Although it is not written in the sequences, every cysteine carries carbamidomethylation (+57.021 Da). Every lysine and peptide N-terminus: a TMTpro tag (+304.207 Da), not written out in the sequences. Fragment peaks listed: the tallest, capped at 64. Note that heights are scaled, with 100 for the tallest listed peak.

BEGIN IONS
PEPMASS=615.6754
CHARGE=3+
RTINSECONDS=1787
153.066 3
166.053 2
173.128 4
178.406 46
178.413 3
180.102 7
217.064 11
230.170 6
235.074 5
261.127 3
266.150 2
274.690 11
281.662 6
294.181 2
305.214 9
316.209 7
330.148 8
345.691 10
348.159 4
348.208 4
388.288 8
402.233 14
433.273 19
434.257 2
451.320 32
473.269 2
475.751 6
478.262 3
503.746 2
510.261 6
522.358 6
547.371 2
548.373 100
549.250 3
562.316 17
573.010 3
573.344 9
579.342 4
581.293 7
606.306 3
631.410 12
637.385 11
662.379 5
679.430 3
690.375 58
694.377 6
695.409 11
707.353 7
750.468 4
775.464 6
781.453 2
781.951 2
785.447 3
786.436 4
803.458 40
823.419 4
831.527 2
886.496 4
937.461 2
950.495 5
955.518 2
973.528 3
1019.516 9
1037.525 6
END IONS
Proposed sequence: QEQLM(ox)SLM(ox)PK
Estimated confidence: 99%
Runners-up: none
Chemical formula: C67[13C]14H139N15[15N]4O24S2
Theoretical neutral mass: 1844.0033 Da
Error: +0.6 ppm
Explained intensity: 65%
Cleavages seen: 9 of 9
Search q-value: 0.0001
From protein: Transmembrane protein 59 (TMEM59, Q9BXS4)
Protein positions: 128-137
Taxon: Homo sapiens
Peaks accounted for: 451.320 (y1), 548.373 (y2), 274.690 (y2²⁺), 695.409 (y3), 348.208 (y3²⁺), 433.273 (b1), 562.316 (b2), 690.375 (b3), 803.458 (b4), 950.495 (b5), 1037.525 (b6), 631.410 (y3-CH4SO), 316.209 (y3-CH4SO²⁺), 831.527 (y5-CH4SO), 785.447 (b4-H2O), 786.436 (b4-NH3), 886.496 (b5-CH4SO), 973.528 (b6-CH4SO), 1019.516 (b6-H2O), 662.379 (a3), 775.464 (a4), 217.064 (int. M(ox)S-H2O), 235.074 (int. M(ox)S), 261.127 (int. LM(ox)), 330.148 (int. LM(ox)S-H2O), 348.159 (int. LM(ox)S), 305.214 (tag ion)

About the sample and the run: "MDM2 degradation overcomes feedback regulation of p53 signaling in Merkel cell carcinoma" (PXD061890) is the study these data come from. The sample comes from Homo sapiens. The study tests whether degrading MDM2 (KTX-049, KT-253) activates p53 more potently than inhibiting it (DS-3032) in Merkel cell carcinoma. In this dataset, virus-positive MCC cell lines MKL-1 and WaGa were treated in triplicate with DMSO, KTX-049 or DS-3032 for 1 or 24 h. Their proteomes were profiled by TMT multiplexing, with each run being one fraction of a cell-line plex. Cleavage enzyme: trypsin. Spectra were acquired by HCD fragmentation; the instrument was Orbitrap Fusion Lumos.